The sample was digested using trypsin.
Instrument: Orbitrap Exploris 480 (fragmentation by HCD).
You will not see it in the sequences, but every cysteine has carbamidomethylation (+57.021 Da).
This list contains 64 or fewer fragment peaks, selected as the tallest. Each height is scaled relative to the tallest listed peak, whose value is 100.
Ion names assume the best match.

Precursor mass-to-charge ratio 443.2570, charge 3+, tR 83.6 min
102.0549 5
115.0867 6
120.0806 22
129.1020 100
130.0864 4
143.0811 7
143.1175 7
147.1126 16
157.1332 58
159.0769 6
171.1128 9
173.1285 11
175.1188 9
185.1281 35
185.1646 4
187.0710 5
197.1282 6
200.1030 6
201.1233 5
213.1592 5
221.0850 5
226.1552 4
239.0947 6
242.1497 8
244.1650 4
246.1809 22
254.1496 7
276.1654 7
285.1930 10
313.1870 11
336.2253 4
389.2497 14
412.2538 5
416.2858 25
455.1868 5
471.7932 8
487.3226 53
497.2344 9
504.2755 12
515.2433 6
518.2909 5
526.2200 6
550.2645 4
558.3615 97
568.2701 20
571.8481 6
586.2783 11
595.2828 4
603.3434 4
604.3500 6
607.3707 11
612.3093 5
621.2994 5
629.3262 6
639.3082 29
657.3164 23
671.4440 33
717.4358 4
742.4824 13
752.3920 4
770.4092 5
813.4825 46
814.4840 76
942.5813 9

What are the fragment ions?
129.1020: y1-H2O
558.3615: y6
487.3226: y5
671.4440: y7
639.3082: b8-H2O
416.2858: y4
657.3164: b8
246.1809: y2
568.2701: b7-H2O
147.1126: y1
742.4824: y8
586.2783: b7
313.1870: GAAL internal
497.2344: b6-H2O
171.1128: b2
242.1497: AGI internal
143.1175: a2
143.0811: AA internal
629.3262: a8
515.2433: b6
159.0769: GT internal
115.0867: AA-CO internal
200.1030: GAA internal
770.4092: b9
187.0710: GE internal
102.0549: immonium E
213.1592: IV internal
130.0864: y1-NH3
244.1650: y5(2+)
336.2253: y7(2+)
185.1646: IV-CO internal
752.3920: b9-H2O

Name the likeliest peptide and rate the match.
LGEGTGAALAAGIVK
How sure: 0.99
Not ruled out: none
Probable second peptide in the scan: LASIKPLVDLTR (3+), giving y1 175.1188, b2 185.1281, y2 276.1654, y3 389.2497, y4 504.2755, y5 603.3434, y7 813.4825